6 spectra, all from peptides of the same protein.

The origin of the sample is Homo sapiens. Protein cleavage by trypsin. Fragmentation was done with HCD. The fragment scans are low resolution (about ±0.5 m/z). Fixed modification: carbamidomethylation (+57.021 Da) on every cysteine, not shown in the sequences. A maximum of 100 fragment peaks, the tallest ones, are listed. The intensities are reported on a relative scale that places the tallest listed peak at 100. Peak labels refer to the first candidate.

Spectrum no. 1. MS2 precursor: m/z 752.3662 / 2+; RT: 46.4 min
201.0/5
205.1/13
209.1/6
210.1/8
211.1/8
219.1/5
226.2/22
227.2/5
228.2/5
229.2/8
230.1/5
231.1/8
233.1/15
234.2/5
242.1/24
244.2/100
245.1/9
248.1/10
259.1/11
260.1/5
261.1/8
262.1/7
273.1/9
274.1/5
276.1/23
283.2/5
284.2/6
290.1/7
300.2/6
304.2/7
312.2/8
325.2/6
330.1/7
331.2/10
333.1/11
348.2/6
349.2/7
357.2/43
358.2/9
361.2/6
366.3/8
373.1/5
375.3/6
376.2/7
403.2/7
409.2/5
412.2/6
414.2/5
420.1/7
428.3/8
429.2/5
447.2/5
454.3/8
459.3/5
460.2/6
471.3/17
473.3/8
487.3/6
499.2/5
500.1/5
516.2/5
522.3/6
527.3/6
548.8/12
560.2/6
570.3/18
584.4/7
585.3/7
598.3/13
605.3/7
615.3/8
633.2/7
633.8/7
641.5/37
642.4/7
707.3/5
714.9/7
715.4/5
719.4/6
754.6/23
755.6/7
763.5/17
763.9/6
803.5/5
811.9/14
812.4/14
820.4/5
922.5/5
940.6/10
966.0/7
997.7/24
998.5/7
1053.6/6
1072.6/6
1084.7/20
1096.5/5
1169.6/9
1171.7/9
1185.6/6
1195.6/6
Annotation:
- y3, 357.2
- y6, 641.5
- y2-H2O, 242.1
- y9, 997.7
- y7, 754.6
- b2, 276.1
- y10, 1084.7
- y4, 471.3
- b3, 333.1
- b2-NH3, 259.1
- y8, 940.6
- a2, 248.1
- y3 M+1, 358.2
- y11, 1171.7
- y4-NH3, 454.3
- b4, 420.1
- y9 M+1, 998.5
- y6 M+1, 642.4
- y5, 584.4
- y7 M+1, 755.6
Suggested sequence: DCGSSGWLGLNPLK (99%)

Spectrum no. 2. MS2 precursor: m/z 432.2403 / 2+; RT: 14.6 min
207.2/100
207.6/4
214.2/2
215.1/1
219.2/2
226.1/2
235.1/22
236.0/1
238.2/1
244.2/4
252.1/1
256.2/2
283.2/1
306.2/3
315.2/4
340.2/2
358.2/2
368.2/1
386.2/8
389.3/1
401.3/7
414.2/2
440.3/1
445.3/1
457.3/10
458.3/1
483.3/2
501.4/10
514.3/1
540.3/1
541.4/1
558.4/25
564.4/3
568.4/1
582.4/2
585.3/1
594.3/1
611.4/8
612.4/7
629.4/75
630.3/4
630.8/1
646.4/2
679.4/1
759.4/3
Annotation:
- a2, 207.2
- y6, 629.4
- y5, 558.4
- b2, 235.1
- y4, 457.3
- y6-H2O, 611.4
- y6 M+1, 630.3
- y2, 244.2
- y6 2+, 315.2
- b3, 306.2
- y7-NH3, 759.4
- y2-H2O, 226.1
- y4 M+1, 458.3
Suggested sequence: SFATGRPK (95%)

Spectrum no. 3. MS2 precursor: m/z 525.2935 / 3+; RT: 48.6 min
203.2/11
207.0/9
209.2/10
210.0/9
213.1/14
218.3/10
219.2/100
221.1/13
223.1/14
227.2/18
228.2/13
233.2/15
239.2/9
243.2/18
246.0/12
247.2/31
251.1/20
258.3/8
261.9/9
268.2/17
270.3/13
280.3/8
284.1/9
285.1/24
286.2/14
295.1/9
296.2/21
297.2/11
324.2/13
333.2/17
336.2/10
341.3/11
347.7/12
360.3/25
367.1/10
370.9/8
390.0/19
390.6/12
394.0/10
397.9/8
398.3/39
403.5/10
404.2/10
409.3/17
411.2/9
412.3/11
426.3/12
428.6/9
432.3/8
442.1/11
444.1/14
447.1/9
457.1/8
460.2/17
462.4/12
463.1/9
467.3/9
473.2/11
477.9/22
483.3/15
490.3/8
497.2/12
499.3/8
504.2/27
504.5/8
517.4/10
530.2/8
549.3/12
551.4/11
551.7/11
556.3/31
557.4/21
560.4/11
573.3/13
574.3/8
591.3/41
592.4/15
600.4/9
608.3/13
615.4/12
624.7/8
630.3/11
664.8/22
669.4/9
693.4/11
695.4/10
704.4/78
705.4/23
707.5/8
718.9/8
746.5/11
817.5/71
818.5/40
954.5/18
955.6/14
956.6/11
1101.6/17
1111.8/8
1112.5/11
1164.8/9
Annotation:
- a2, 219.2
- y6, 704.4
- y7, 817.5
- y5, 591.3
- y7 M+1, 818.5
- b2, 247.2
- b3, 360.3
- y6 M+1, 705.4
- y8 2+, 477.9
- b11 2+ or y11 2+, 664.8
- y8, 954.5
- y7 2+, 409.3
- y9, 1101.6
- y3, 333.2
- y5 M+1, 592.4
- y8 M+1, 955.6
- y5-H2O, 573.3
- y9 2+, 551.4
- b9, 1112.5
Suggested sequence: M(ox)VLLFHLIEESVK (99%)

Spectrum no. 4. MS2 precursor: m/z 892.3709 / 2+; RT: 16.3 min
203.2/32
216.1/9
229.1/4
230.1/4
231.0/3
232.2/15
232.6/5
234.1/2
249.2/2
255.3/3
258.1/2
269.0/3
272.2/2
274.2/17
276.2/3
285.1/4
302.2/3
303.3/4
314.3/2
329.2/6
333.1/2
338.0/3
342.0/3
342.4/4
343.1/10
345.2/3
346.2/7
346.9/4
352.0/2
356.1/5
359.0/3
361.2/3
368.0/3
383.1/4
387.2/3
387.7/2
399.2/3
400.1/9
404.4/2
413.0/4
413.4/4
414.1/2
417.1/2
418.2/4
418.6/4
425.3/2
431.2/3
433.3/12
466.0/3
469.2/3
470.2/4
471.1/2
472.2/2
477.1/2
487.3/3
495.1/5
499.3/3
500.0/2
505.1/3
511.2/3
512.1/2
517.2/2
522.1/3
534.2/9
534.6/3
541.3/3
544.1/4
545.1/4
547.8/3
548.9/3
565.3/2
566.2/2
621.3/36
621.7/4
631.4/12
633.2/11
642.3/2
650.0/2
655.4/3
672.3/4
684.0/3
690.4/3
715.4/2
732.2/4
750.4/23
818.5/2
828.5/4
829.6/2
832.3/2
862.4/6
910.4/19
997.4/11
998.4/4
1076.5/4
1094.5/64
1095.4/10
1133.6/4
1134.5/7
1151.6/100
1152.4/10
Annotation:
- y11, 1151.6
- y10, 1094.5
- y6, 621.3
- b2, 203.2
- y7, 750.4
- y8, 910.4
- b3, 274.2
- y2, 232.2
- y12-H2O 2+, 631.4
- y4, 433.3
- b7, 633.2
- y9, 997.4
- b4-H2O, 343.1
- y11 M+1, 1152.4
- y10 M+1, 1095.4
- b5-H2O, 400.1
- y5, 534.2
- y3, 346.2
- y11-NH3, 1134.5
- y3-NH3, 329.2
- b5, 418.2
- b8-H2O, 672.3
- y10-H2O, 1076.5
- y11-H2O, 1133.6
- y9 M+1, 998.4
- b8, 690.4
- b6-H2O, 487.3
- b4, 361.2
Suggested sequence: MAASGSQGPSCESTSNGR (99%)

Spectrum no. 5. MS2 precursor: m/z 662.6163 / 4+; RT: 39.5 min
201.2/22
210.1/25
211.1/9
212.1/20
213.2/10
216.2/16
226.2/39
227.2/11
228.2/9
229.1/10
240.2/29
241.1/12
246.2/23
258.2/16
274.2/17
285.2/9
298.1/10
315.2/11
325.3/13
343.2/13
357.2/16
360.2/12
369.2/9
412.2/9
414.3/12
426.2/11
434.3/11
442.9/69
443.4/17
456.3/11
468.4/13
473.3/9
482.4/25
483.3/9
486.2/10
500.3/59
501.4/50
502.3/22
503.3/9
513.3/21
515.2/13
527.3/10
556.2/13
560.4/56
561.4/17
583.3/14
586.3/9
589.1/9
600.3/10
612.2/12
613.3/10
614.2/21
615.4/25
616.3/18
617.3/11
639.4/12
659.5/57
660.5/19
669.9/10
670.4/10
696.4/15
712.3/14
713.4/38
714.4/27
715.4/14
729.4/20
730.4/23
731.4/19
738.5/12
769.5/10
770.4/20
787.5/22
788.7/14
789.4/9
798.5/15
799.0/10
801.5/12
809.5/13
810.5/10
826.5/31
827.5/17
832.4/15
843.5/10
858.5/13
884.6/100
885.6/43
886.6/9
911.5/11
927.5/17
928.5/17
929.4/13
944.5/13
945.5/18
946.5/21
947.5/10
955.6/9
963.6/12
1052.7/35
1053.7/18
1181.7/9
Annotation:
- y8, 884.6
- y8 2+, 442.9
- y6, 659.5
- y5, 560.4
- y8 M+1, 885.6
- b6, 713.4
- y10, 1052.7
- b7, 826.5
- b2-H2O, 240.2
- b8 2+, 482.4
- y2, 246.2
- y7, 787.5
- b8-NH3, 946.5
- y6 M+1, 660.5
- y10 M+1, 1053.7
- y5 M+1, 561.4
- b7 M+1, 827.5
- b2, 258.2
- b3, 357.2
- b6-NH3, 696.4
- b13 2+ or a7, 798.5
- y7 M+1, 788.7
- b7-NH3, 809.5
- y3-NH3, 343.2
- y3, 360.2
- b8, 963.6
- y16 2+, 911.5
- y4-NH3, 456.3
- y14 2+ or y7-H2O, 769.5
- b4, 486.2
- b8-NH3 M+1, 947.5
- b5, 600.3
- b11 2+, 669.9
- y9, 955.6
- y4, 473.3
- y11, 1181.7
Suggested sequence: KEVENLLHFVEKEPAPQVSLNVK (99%)

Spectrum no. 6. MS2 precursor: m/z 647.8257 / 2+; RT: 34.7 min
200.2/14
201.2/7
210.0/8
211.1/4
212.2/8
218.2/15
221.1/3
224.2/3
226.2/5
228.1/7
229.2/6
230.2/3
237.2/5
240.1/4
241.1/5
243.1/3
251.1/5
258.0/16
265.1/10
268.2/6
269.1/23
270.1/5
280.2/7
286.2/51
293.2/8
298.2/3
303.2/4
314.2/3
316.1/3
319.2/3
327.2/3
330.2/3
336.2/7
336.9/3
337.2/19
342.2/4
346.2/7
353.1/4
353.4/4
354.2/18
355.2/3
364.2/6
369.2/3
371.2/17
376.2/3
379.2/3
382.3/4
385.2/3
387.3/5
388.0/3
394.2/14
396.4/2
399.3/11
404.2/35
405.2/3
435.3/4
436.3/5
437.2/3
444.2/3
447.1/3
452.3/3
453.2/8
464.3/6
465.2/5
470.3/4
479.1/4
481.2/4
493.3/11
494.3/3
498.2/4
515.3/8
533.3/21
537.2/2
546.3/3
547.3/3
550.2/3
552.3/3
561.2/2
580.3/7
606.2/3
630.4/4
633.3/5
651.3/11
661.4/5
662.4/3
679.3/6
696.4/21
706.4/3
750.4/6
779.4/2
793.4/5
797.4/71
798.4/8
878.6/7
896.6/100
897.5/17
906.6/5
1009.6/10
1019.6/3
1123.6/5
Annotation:
- y7, 896.6
- y6, 797.4
- b3, 286.2
- y3, 404.2
- b3-NH3, 269.1
- y5, 696.4
- y4, 533.3
- y7 M+1, 897.5
- a4, 371.2
- a3, 258.0
- y2, 218.2
- y2-H2O, 200.2
- b4, 399.3
- y8, 1009.6
- y6 M+1, 798.4
- y4-H2O, 515.3
- y7-H2O, 878.6
- b3-H2O, 268.2
- y5-NH3, 679.3
- y9, 1123.6
- y3-NH3, 387.3
- b5, 498.2
- b4-NH3, 382.3
- y3 M+1, 405.2
- y6-H2O, 779.4
Suggested sequence: GNNIVTYEWAK (99%)

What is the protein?
Helicase ARIP4 (RAD54L2, Q9Y4B4).

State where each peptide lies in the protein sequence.
SFATGRPK (415-422), DCGSSGWLGLNPLK (600-613), GNNIVTYEWAK (696-706), MVLLFHLIEESVK (723-735), KEVENLLHFVEKEPAPQVSLNVK (901-923), MAASGSQGPSCESTSNGR (1133-1150).

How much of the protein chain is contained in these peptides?
6%, that is 87 of 1467 residues.